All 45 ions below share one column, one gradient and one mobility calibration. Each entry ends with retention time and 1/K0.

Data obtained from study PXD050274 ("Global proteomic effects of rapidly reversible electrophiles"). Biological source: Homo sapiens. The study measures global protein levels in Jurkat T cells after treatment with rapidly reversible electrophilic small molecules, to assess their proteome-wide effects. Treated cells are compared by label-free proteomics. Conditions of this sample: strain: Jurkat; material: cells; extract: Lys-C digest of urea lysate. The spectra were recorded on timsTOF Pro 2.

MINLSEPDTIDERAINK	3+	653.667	31.3	0.899
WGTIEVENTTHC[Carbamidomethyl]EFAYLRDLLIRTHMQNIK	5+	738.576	44.7	0.922
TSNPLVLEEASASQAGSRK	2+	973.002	27.6	1.205
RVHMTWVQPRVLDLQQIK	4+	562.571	33.4	0.867
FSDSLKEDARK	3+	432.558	17.0	0.720
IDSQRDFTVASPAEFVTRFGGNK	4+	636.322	37.7	0.890
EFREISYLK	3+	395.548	28.2	0.729
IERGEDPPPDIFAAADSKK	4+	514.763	27.9	0.812
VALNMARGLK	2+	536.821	25.0	0.887
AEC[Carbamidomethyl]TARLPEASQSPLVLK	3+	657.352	30.6	0.884
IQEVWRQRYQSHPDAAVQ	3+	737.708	24.1	0.907
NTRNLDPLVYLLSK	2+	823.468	42.8	1.052
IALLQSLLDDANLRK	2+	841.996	44.7	1.088
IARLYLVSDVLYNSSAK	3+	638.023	38.8	0.903
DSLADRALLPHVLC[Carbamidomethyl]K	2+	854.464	33.4	1.059
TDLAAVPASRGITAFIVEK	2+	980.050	38.7	1.243
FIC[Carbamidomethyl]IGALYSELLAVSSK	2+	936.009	54.8	1.127
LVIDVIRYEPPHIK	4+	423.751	34.8	0.767
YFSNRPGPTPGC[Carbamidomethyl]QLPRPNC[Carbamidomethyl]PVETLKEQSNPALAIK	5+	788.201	31.4	1.016
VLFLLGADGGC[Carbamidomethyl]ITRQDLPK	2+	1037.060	39.9	1.254
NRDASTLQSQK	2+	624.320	12.5	0.898
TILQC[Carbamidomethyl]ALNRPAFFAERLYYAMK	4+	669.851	45.4	0.926
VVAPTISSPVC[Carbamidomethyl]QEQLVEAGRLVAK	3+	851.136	37.5	1.042
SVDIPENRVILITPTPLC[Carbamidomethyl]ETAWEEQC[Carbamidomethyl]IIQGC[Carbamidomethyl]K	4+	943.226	45.0	1.122
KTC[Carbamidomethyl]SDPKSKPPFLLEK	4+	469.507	23.1	0.771
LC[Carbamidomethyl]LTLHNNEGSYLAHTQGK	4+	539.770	27.9	0.854
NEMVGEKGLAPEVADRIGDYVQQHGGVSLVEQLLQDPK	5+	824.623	47.8	1.033
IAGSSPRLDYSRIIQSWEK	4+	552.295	36.9	0.831
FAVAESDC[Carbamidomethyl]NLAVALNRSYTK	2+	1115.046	34.4	1.265
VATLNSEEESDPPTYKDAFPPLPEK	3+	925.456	34.1	1.001
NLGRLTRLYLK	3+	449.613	28.2	0.733
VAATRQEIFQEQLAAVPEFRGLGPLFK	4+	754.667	44.4	0.970
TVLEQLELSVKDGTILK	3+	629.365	44.3	0.879
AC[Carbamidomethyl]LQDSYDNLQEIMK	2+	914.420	37.6	1.098
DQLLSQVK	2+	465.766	30.9	0.761
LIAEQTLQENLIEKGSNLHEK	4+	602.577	31.9	0.836
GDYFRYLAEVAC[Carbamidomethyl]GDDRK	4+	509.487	36.7	0.756
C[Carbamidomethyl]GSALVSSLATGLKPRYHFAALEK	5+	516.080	35.5	0.846
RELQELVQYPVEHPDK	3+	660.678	28.3	0.892
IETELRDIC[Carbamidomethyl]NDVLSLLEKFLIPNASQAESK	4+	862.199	56.5	0.910
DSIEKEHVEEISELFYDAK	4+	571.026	39.1	0.808
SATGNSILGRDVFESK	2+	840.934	30.5	1.091
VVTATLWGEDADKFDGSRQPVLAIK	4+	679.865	37.1	0.916
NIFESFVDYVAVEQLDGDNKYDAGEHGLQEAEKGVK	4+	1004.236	45.7	1.120
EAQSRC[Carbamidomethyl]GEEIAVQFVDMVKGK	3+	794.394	39.4	1.016